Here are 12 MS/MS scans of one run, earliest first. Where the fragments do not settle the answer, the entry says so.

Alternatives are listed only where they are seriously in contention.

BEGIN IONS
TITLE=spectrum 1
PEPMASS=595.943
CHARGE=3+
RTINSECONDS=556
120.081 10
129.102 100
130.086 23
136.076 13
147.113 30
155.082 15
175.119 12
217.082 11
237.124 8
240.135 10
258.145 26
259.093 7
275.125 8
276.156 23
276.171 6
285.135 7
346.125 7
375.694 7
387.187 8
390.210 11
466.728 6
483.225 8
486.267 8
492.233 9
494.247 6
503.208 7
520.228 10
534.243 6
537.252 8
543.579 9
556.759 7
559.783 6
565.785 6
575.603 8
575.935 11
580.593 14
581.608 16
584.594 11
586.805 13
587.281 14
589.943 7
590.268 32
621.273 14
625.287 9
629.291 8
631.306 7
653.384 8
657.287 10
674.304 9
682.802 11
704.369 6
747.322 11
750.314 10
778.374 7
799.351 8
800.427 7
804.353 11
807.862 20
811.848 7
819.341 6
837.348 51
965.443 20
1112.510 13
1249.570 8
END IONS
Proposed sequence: (carb)-KNNHHFKSESEEEK (0.99)
Peak annotations:
120.08 imm. F
129.10 y1-H2O
130.09 y1-NH3
147.11 y1
217.08 internal SE
258.15 y2-H2O
259.09 internal EE
275.13 internal HH
276.16 y2
276.17 internal FK
285.14 internal HF
346.13 internal ESE
387.19 y3-H2O
466.73 b7-NH3^2+
483.23 y8^2+
503.21 internal NNHH
520.23 b4-NH3
534.24 y4
537.25 b4
556.76 y9^2+
589.94 p-H2O^3+
590.27 p-NH3^3+
621.27 y5
625.29 y10^2+
657.29 b5-NH3
682.80 b11-NH3^2+
747.32 b12-NH3^2+
750.31 y6
799.35 y13-NH3^2+
804.35 b6-NH3
807.86 y13^2+
811.85 b13-NH3^2+
819.34 y7-H2O
837.35 y7
965.44 y8
1112.51 y9
1249.57 y10

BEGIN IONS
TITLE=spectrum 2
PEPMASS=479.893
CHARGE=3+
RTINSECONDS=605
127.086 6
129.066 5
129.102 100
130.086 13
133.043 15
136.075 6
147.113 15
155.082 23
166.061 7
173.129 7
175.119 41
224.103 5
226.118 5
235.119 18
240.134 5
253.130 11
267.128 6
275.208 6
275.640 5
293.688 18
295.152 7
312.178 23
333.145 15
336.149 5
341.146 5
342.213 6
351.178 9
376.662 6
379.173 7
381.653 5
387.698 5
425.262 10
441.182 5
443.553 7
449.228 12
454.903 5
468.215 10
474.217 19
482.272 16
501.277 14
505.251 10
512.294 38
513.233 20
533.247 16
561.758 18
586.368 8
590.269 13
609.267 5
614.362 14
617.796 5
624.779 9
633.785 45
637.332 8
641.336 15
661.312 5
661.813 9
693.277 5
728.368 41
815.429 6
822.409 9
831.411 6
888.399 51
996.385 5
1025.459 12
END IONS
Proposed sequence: (carb)-KSGPHC(cam)SESIHR (0.99)
Peak annotations:
127.09 internal GP-CO
133.04 imm. C(cam)
155.08 internal GP
175.12 y1
235.12 internal PH
267.13 b5-NH3^2+
275.64 b5^2+
295.15 y2-NH3
312.18 y2
379.17 internal SGPH
425.26 y3
474.22 p-NH3^3+
512.29 y4
513.23 y8^2+
533.25 b5-NH3
561.76 y9^2+
590.27 y10^2+
624.78 y11-H2O^2+
633.79 y11^2+
641.34 y5
693.28 b6-NH3
728.37 y6
888.40 y7
996.39 b9-NH3
1025.46 y8

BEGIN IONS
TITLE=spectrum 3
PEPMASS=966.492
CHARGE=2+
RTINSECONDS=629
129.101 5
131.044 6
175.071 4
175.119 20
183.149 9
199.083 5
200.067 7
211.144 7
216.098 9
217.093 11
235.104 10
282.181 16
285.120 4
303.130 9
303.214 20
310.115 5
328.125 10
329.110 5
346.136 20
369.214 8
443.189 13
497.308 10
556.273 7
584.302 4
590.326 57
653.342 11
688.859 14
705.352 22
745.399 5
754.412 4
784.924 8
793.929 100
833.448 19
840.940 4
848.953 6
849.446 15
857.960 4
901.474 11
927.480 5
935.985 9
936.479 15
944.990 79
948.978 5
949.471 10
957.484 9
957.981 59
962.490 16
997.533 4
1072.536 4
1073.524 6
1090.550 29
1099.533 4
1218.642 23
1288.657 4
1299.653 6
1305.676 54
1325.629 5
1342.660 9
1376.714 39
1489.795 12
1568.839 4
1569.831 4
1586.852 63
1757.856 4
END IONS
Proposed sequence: (carb)-SSQPLASKQEKDGTEKR (0.99)
Peak annotations:
131.04 b1
175.12 y1
183.15 internal PL-CO
200.07 b2-H2O
211.14 internal PL
216.10 internal SQ
282.18 internal PLA
303.21 y2
328.13 b3-H2O
329.11 b3-NH3
346.14 b3
369.21 internal PLAS
443.19 b4
497.31 internal PLASK
556.27 b5
590.33 y5
653.34 y11^2+
688.86 y12^2+
705.35 y6
745.40 y13^2+
784.92 y14-H2O^2+
793.93 y14^2+
833.45 y7
848.95 y15-H2O^2+
849.45 y15-NH3^2+
857.96 y15^2+
901.47 y16^2+
957.48 p-H2O^2+
957.98 p-NH3^2+
962.49 y8
1072.54 y9-H2O
1073.52 y9-NH3
1090.55 y9
1099.53 b10
1218.64 y10
1288.66 y11-NH3
1305.68 y11
1325.63 b12-NH3
1342.66 b12
1376.71 y12
1489.80 y13
1568.84 y14-H2O
1569.83 y14-NH3
1586.85 y14
1757.86 b16

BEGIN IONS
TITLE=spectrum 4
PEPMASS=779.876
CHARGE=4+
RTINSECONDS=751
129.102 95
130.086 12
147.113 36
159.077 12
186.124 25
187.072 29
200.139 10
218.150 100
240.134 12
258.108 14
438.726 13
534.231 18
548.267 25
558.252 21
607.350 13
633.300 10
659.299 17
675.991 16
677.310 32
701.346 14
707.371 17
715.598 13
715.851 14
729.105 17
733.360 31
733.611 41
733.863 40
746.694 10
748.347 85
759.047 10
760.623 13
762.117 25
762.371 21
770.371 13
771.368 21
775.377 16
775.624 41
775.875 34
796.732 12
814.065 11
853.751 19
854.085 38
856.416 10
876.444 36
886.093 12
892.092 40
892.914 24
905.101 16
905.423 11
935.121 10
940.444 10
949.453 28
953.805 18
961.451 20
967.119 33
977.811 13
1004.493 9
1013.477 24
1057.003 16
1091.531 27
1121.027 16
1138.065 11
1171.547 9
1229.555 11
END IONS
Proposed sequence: ADAGKDGNN(deam)PAKNRDASTLQSQKAEGTGDAK (0.35) / ADAGKDGN(deam)NPAKNRDASTLQSQKAEGTGDAK (0.35) / ADAGKDGNNPAKN(deam)RDASTLQSQKAEGTGDAK (0.30)
The doubt is over which residue is modified.
Peak annotations, taking the likeliest candidate:
129.10 y1-H2O
130.09 y1-NH3
147.11 y1
159.08 a2
186.12 internal GK
187.07 b2
200.14 y2-H2O
218.15 y2
258.11 b3
438.73 y9^2+
548.27 y6
558.25 b6
633.30 b19^3+
659.30 y7-H2O
675.99 b20^3+
677.31 y7
715.60 y28^4+
715.85 y28^4+ isotope
733.36 y29^4+
733.61 y29^4+ isotope
733.86 y29^4+ 2nd isotope
748.35 y8
762.12 y30^4+
762.37 y30^4+ isotope
775.38 p-H2O^4+
775.62 p-NH3^4+
775.88 p-NH3^4+ isotope
796.73 y23^3+
814.07 b24^3+
853.75 y25^3+
854.09 y25^3+ isotope
876.44 y9
892.09 y26^3+
892.91 b18^2+
940.44 b19-H2O^2+
949.45 b19^2+
953.81 y28^3+
967.12 b29^3+
1004.49 y10
1013.48 b20^2+
1057.00 b21^2+
1091.53 y11
1121.03 b22^2+

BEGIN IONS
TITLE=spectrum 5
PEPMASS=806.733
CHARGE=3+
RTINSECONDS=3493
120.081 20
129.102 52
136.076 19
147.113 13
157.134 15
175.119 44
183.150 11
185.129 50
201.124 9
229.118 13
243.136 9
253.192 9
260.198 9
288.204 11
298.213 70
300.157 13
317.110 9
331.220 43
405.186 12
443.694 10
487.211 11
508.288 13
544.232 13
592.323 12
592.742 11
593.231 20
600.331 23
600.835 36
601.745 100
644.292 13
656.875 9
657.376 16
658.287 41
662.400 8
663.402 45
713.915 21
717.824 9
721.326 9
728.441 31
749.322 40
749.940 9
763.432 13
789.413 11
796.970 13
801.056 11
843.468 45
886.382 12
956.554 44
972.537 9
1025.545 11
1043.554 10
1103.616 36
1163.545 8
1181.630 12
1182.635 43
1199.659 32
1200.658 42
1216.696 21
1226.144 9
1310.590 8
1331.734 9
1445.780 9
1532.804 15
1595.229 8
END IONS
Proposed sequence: (carb)-EREGSFHSNDLFLDAQLLQR (0.99)
Peak annotations:
120.08 imm. F
175.12 y1
201.12 internal DL-CO
229.12 internal DL
300.16 internal LDA
317.11 internal SND
443.69 b7^2+
487.21 b8^2+
544.23 b9^2+
592.74 b10-H2O^2+
593.23 b10-NH3^2+
601.75 b10^2+
658.29 b11^2+
721.33 a6
728.44 y6
749.32 b6
801.06 p-NH3^3+
843.47 y7
886.38 b7
956.55 y8
1103.62 y9
1216.70 y10
1331.73 y11
1445.78 y12
1532.80 y13

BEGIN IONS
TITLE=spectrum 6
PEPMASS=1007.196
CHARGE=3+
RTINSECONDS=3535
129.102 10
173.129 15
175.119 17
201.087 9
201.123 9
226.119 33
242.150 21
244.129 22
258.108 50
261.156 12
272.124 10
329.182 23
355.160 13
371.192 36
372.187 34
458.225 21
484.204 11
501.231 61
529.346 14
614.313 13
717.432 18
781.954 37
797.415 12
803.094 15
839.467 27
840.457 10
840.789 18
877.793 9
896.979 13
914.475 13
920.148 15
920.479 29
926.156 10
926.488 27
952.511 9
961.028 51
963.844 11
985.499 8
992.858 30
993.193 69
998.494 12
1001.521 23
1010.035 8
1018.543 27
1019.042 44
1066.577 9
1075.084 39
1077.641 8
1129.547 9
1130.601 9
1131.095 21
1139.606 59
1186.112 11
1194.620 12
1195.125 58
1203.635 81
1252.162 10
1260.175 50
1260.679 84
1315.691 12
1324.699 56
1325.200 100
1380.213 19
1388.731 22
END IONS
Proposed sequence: (carb)-SIQEIQELDKDDESLRKYKEALLGR (0.99)
Peak annotations:
173.13 internal SL-CO
175.12 y1
201.09 internal EA
201.12 internal SL
226.12 b2-H2O
242.15 internal IQ
244.13 b2
258.11 internal QE
329.18 internal KEA
355.16 b3-NH3
371.19 internal IQE
372.19 b3
484.20 b4-NH3
501.23 b4
529.35 y5
614.31 b5
717.43 y12^2+
781.95 y13^2+
839.47 y14^2+
896.98 y15^2+
926.16 y23^3+
926.49 y23^3+ isotope
952.51 y16-NH3^2+
961.03 y16^2+
963.84 y24^3+
1001.52 p-NH3^3+
1010.04 y17-NH3^2+
1018.54 y17^2+
1019.04 y17^2+ isotope
1066.58 y18-NH3^2+
1075.08 y18^2+
1077.64 y9
1130.60 y19-H2O^2+
1131.10 y19-NH3^2+
1139.61 y19^2+
1194.62 y20-H2O^2+
1195.13 y20-NH3^2+
1203.64 y20^2+
1260.18 y21^2+
1260.68 y21^2+ isotope
1315.69 y22-H2O^2+
1324.70 y22^2+
1325.20 y22^2+ isotope
1380.21 y23-NH3^2+
1388.73 y23^2+

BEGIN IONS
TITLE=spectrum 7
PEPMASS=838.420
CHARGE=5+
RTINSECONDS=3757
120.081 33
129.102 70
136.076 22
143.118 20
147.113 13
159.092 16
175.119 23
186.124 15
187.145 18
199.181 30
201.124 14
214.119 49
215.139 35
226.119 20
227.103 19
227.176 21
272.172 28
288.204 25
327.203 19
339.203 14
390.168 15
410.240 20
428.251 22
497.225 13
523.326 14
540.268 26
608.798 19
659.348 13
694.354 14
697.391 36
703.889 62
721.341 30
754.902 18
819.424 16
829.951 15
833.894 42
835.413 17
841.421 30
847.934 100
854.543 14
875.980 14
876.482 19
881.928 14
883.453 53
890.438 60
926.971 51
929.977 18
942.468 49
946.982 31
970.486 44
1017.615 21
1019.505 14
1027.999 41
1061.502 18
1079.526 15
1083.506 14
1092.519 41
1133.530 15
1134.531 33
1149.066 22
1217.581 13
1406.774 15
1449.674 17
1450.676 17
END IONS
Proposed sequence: (ac)-NFLHLTDKDGEQPQILLEDSSAGEDSVHDRFIGPLPR (0.85)
Peak annotations:
120.08 imm. F
175.12 y1
272.17 y2
339.20 internal PQI
697.39 y12^2+
754.90 y13^2+
819.42 y14^2+
847.93 y15^2+
883.45 y16^2+
926.97 y17^2+
970.49 y18^2+
1028.00 y19^2+
1083.51 y20-H2O^2+
1092.52 y20^2+
1149.07 y21^2+

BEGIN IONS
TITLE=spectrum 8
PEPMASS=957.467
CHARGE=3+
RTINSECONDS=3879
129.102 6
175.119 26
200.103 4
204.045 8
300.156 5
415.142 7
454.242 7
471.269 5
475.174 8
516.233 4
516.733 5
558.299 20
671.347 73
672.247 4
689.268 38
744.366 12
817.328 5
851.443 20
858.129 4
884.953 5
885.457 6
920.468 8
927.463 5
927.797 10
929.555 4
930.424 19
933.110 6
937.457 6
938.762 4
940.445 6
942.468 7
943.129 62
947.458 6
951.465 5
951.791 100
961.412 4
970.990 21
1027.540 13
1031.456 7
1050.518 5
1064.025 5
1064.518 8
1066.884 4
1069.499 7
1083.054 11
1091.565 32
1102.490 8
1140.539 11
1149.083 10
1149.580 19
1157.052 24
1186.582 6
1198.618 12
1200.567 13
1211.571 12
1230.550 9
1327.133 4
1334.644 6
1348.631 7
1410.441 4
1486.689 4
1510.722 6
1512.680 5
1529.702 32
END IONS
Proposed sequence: (carb)-C(cam)DRVDQLTAQLADLAARGEGESPQAR (0.99)
Peak annotations:
175.12 y1
200.10 internal AQ
204.05 b1
300.16 internal LAD
454.24 y4-NH3
471.27 y4
475.17 b3
516.23 b8^2+
516.73 b8^2+ isotope
558.30 y5
671.35 y13^2+
672.25 b5-NH3
689.27 b5
744.37 y7
817.33 b6
851.44 y24^3+
884.95 y17^2+
885.46 y17^2+ isotope
920.47 y18^2+
930.42 b7
951.47 p-H2O^3+
951.79 p-NH3^3+
970.99 b17^2+
1027.54 y20^2+
1031.46 b8
1064.03 b19^2+
1064.52 b19^2+ isotope
1069.50 y10-NH3
1083.05 y21-NH3^2+
1091.57 y21^2+
1102.49 b9
1140.54 y11-NH3
1149.08 y22^2+
1149.58 y22^2+ isotope
1157.05 b21^2+
1198.62 y23^2+
1200.57 b22^2+
1211.57 y12-NH3
1230.55 b10
1348.63 b25^2+
1510.72 y15-NH3
1512.68 b13-NH3
1529.70 b13

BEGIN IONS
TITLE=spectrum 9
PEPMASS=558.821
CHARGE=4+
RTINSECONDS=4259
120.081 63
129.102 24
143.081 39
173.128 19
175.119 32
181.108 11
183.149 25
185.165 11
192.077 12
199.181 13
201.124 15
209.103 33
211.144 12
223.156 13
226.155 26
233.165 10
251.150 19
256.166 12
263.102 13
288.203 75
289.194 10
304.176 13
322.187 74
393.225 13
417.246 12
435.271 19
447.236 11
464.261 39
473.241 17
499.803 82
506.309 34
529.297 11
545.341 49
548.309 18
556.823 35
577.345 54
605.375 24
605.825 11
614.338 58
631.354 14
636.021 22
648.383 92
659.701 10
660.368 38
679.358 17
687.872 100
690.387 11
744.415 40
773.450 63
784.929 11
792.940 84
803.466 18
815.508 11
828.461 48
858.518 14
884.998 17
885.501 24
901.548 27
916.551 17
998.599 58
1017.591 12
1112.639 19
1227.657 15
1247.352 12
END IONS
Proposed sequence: (carb)-VLAHLAPLFDNPKLDKELR (0.99)
Peak annotations:
120.08 imm. F
143.08 b1
175.12 y1
181.11 internal AH-CO
183.15 internal PL-CO
209.10 internal AH
211.14 internal PL
223.16 internal HL-CO
226.16 internal PK
251.15 internal HL
256.17 b2
263.10 internal FD
288.20 y2
322.19 internal LAH
393.23 internal AHLA
417.25 y3
435.27 internal LAHL
464.26 b4
473.24 internal PLFD
499.80 y8^2+
545.34 y4
548.31 y9-NH3^2+
556.82 y9^2+
577.35 b5
605.83 y10-NH3^2+
614.34 y10^2+
636.02 y16^3+
648.38 b6
659.70 y17^3+
660.37 y5
679.36 y11-NH3^2+
687.87 y11^2+
744.42 y12^2+
773.45 y6
792.94 y13^2+
828.46 y14^2+
858.52 b8
885.00 y15^2+
885.50 y15^2+ isotope
901.55 y7
998.60 y8
1112.64 y9

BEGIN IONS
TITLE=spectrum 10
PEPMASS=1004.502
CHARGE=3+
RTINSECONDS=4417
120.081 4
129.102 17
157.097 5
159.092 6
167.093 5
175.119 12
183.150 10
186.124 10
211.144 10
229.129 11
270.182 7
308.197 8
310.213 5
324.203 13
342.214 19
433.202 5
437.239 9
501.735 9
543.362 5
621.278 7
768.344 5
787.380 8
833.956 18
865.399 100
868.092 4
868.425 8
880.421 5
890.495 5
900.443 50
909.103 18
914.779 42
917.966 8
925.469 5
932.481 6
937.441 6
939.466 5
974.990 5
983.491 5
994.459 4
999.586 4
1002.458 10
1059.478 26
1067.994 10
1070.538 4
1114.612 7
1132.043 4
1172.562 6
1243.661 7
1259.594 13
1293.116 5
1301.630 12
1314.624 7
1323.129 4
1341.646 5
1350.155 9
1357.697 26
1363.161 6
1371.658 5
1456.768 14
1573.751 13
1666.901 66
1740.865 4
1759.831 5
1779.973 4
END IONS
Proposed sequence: (carb)-VGLPPLEKFNNWGGSLSLGHPFGATGC(cam)R (0.99)
Peak annotations:
120.08 imm. F
159.09 imm. W
175.12 y1
308.20 internal LPP
433.20 y8^2+
437.24 internal PPLE
501.74 y9^2+
621.28 y6
768.34 y7
787.38 y16^2+
865.40 y8
880.42 y17^2+
900.44 y25^3+
937.44 y18^2+
994.46 y19^2+
1002.46 y9
1059.48 y10
1067.99 y20^2+
1132.04 y21^2+
1172.56 y11
1259.59 y12
1293.12 y24-NH3^2+
1301.63 y24^2+
1341.65 y25-NH3^2+
1350.16 y25^2+
1573.75 y16
1759.83 y17

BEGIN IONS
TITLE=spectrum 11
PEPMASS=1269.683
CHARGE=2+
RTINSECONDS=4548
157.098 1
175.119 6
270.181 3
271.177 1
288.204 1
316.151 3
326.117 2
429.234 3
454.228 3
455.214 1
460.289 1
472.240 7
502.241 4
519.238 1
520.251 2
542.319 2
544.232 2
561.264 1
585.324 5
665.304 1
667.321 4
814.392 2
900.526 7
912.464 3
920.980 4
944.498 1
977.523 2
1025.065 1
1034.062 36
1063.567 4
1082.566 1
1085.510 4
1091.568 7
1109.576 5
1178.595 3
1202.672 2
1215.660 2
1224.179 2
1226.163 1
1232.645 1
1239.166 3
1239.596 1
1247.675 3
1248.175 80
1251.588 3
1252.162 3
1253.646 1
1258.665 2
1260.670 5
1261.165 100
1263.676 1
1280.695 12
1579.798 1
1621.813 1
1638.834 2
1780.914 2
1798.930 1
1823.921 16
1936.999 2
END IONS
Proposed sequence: (carb)-ILSDLLPFC(cam)RPGPEGQLAATALR (0.99)
Peak annotations:
157.10 b1
175.12 y1
270.18 b2
271.18 y2-NH3
288.20 y2
316.15 internal LSD
429.23 internal LSDL
454.23 b4-H2O
460.29 y4
472.24 b4
561.26 internal PFC(cam)R
585.32 b5
900.53 y9
912.46 b16^2+
920.98 y17^2+
977.52 y18^2+
1025.07 y19-H2O^2+
1034.06 y19^2+
1082.57 y20-H2O^2+
1091.57 y20^2+
1258.67 b10
1260.67 p-H2O^2+
1261.17 p-NH3^2+
1263.68 y13-NH3
1280.70 y13
1579.80 y15-NH3
1621.81 b14-NH3
1638.83 b14
1823.92 b16
1937.00 b17

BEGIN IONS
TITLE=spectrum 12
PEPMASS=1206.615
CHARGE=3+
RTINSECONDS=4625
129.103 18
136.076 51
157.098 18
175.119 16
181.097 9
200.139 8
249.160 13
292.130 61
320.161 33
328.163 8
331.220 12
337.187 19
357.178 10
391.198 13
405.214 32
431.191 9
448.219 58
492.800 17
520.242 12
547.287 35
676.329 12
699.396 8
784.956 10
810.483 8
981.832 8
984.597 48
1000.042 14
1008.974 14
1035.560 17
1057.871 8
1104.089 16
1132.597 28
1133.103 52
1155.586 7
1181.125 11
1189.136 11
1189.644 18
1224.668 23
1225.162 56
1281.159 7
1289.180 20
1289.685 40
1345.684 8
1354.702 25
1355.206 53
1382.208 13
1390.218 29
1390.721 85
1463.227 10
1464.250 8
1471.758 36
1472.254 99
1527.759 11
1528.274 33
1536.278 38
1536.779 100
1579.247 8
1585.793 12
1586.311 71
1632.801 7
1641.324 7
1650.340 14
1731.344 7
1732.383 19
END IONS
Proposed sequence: (carb)-LYQVEYAMEAIGHAGTC(cam)LGILANDGVLLAAERR (0.99)
Peak annotations:
129.10 a1
136.08 imm. Y
157.10 b1
175.12 y1
292.13 internal YQ
320.16 b2
331.22 y2
357.18 internal QVE
391.20 internal YQV
431.19 b3-NH3
448.22 b3
492.80 y9^2+
520.24 internal YQVE
547.29 b4
676.33 b5
699.40 y13^2+
984.60 y9
1000.04 y19^2+
1035.56 y20^2+
1104.09 y21^2+
1132.60 y22^2+
1133.10 y22^2+ isotope
1189.14 y23^2+
1189.64 y23^2+ isotope
1224.67 y24^2+
1225.16 y24^2+ isotope
1289.18 y25^2+
1289.69 y25^2+ isotope
1345.68 y26-H2O^2+
1354.70 y26^2+
1355.21 y26^2+ isotope
1390.22 y27^2+
1390.72 y27^2+ isotope
1463.23 y28-NH3^2+
1471.76 y28^2+
1472.25 y28^2+ isotope
1527.76 y29-NH3^2+
1536.28 y29^2+
1536.78 y29^2+ isotope
1585.79 y30^2+
1641.32 y31-NH3^2+

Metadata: The sample originates from Homo sapiens. Sample conditions: clinical group: histologically normal; time: adult; material: natural killer cells; extract: basic reversed-phase peptide fractionation; method: basic reversed-phase fractionation, LTQ Orbitrap Elite; fraction: 03. Proteolytic enzyme: trypsin. Dissociation method: HCD.